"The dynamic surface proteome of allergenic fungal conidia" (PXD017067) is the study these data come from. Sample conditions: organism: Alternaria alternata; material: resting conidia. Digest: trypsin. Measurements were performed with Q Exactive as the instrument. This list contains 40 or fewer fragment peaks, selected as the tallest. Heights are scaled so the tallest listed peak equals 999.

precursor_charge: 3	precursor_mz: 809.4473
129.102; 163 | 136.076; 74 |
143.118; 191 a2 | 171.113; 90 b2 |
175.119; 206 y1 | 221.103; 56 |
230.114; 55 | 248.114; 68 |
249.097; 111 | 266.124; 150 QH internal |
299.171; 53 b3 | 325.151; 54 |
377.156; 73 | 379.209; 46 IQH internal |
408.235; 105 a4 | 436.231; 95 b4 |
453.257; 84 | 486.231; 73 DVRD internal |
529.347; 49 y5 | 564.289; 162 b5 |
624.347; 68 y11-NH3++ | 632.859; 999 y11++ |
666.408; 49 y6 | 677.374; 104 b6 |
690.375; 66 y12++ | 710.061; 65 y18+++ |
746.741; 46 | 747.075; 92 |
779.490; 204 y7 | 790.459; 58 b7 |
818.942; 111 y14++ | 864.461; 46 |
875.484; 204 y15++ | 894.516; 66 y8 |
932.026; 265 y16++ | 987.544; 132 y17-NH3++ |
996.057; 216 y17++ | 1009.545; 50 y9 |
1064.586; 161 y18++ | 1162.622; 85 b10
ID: GIQHQIIKEDVRDDLHAVALR (99%)
Mods: none | Elemental formula: C105H176N34O32 | Calculated monoisotopic mass: 2425.3190 Da | Matched intensity: 82% | Cleavages seen: 14 of 20 | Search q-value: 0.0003 | Observed mass: 2425.320 Da | Order not fixed by the main ion series: G1-I2, K8-E9, V11-R12, A17-L20